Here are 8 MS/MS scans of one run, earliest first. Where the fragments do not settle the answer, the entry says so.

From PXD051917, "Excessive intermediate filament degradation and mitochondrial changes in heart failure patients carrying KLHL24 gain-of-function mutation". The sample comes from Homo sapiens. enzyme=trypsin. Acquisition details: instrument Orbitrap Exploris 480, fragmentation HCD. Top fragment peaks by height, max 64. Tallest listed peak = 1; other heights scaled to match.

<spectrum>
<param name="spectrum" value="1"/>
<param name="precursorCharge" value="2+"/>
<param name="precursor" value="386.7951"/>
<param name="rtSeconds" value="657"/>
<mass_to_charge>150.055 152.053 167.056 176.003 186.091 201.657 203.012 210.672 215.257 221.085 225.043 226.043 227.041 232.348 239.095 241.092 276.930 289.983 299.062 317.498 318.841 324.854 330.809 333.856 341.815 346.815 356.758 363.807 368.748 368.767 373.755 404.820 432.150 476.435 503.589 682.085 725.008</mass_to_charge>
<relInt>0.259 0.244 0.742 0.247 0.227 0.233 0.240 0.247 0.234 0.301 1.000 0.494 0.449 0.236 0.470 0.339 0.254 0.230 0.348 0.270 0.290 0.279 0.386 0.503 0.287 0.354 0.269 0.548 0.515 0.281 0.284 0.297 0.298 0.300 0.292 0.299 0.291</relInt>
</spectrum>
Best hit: unassigned

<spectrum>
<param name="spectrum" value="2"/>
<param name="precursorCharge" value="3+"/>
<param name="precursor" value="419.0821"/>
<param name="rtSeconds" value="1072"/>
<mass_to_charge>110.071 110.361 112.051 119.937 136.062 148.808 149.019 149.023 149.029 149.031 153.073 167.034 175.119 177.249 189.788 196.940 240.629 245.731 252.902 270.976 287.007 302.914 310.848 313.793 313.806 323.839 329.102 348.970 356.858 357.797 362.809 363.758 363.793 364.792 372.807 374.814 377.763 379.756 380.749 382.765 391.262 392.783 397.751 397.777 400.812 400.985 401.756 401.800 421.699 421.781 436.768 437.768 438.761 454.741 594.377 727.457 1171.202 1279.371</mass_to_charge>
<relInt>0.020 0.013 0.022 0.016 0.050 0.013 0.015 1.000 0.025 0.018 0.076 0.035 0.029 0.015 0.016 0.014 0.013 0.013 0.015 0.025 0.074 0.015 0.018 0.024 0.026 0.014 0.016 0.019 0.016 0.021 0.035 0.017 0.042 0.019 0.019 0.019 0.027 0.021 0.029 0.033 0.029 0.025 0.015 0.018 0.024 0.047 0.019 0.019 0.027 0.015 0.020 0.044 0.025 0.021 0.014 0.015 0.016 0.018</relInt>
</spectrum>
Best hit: unassigned

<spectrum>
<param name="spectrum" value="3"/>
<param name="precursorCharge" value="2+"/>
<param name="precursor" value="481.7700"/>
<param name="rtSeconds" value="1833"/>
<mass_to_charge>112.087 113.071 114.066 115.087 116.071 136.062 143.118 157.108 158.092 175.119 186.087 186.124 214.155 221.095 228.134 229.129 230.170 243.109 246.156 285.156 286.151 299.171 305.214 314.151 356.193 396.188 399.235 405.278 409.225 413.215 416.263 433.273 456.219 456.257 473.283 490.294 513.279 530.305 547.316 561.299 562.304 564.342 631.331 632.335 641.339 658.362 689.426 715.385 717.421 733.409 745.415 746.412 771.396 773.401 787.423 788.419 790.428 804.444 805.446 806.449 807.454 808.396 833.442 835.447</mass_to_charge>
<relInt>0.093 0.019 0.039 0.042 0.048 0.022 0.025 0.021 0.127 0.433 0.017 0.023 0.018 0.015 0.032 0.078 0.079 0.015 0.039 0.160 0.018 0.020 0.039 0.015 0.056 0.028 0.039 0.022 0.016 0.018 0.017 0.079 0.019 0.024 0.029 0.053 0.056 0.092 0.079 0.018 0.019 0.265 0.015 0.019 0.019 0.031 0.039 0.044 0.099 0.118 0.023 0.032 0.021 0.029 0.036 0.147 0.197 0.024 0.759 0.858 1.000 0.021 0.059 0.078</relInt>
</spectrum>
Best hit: unassigned

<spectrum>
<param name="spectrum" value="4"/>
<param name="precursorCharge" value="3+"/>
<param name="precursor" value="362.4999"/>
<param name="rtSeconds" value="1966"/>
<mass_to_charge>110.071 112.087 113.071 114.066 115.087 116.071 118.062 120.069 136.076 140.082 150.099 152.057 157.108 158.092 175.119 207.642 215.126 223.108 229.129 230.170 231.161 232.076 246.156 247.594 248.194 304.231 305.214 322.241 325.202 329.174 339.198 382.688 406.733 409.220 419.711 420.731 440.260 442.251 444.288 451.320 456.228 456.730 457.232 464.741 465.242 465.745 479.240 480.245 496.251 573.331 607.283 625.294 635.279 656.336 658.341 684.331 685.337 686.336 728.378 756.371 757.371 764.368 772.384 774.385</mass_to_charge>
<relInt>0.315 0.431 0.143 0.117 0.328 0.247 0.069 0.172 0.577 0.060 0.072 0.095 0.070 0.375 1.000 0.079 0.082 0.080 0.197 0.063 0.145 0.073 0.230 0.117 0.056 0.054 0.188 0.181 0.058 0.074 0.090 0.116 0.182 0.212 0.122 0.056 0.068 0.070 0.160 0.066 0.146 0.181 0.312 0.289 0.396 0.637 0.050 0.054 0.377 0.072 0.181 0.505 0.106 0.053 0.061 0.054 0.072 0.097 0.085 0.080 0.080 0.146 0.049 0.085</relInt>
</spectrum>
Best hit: no reliable match

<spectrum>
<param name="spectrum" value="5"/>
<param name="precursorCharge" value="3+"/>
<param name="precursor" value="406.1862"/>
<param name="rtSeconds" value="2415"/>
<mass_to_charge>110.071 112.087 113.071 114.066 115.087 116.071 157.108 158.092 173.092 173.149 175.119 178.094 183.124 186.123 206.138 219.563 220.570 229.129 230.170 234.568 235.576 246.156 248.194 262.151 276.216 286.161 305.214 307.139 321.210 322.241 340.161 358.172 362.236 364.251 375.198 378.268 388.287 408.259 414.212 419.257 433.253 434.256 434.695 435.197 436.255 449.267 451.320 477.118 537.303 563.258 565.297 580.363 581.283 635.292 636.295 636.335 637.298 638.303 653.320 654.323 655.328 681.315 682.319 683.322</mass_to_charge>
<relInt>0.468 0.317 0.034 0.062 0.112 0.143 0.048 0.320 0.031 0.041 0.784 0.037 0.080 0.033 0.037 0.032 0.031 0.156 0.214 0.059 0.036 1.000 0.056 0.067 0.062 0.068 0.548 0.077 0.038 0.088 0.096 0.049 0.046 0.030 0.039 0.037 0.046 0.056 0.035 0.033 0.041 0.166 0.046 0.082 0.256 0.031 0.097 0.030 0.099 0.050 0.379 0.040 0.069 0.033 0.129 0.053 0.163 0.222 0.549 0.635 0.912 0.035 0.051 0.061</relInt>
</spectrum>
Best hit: unassigned

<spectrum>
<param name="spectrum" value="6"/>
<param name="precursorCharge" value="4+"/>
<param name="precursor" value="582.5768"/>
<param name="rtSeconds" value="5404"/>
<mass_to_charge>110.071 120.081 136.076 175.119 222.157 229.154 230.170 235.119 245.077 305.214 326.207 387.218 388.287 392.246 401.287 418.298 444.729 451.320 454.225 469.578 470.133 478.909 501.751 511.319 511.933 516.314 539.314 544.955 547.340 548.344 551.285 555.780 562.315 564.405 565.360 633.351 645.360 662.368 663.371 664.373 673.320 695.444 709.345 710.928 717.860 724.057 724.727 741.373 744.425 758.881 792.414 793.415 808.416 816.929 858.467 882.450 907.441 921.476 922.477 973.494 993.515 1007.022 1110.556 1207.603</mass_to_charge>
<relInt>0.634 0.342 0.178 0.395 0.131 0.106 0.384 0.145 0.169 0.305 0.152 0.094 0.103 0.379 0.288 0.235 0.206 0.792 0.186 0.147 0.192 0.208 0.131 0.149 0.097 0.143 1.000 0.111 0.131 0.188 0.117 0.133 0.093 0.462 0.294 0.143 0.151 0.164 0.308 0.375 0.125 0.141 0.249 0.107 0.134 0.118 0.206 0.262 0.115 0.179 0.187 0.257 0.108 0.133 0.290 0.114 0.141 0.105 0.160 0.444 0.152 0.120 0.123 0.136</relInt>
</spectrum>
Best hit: [+304.2071]-SERDDLREEVVMLK[+304.2071]
Estimated confidence: 95%
Close rivals: none close
Calculated monoisotopic mass: 2326.2812 Da
Labelled peaks:
  451.320 y1
  564.405 y2
  392.246 b1
  305.214 cleaved tag
  709.345 b9-17(2+)
  478.909 b9(3+)
  792.414 b4
  454.225 b5(2+)
  758.881 b10-17(2+)
  907.441 b5
  695.444 y3
  717.860 b9(2+)
  816.929 b11(2+)
  882.450 b12(2+)
  544.955 b11(3+)
  808.416 b11-17(2+)
  710.928 y9(2+)
  511.933 b10(3+)

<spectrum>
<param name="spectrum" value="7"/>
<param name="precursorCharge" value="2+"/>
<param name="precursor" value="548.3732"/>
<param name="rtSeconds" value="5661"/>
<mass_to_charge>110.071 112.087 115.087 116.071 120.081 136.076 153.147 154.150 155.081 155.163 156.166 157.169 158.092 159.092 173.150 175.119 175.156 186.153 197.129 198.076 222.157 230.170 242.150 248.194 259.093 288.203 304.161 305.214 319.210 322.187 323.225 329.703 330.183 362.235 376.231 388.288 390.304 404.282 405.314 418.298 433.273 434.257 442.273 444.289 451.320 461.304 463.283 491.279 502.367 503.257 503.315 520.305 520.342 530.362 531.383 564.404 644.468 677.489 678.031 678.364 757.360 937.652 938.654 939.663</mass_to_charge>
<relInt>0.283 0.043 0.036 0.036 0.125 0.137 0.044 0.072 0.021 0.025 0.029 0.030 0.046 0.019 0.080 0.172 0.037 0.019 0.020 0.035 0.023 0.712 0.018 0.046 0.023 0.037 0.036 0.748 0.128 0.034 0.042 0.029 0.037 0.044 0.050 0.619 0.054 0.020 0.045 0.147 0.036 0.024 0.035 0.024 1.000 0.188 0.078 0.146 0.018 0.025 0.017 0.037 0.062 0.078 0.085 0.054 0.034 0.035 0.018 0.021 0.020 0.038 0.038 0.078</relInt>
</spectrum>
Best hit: unidentified

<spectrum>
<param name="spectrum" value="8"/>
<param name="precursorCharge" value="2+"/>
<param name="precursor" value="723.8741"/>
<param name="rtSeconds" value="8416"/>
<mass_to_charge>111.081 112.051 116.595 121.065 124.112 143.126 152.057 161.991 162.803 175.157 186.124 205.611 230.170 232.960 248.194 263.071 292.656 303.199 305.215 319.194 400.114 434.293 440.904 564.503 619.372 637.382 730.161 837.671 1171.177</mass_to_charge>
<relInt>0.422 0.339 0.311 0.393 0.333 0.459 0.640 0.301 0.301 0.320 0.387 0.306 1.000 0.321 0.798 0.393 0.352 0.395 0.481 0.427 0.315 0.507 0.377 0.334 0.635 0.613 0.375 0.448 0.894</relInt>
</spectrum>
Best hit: unidentified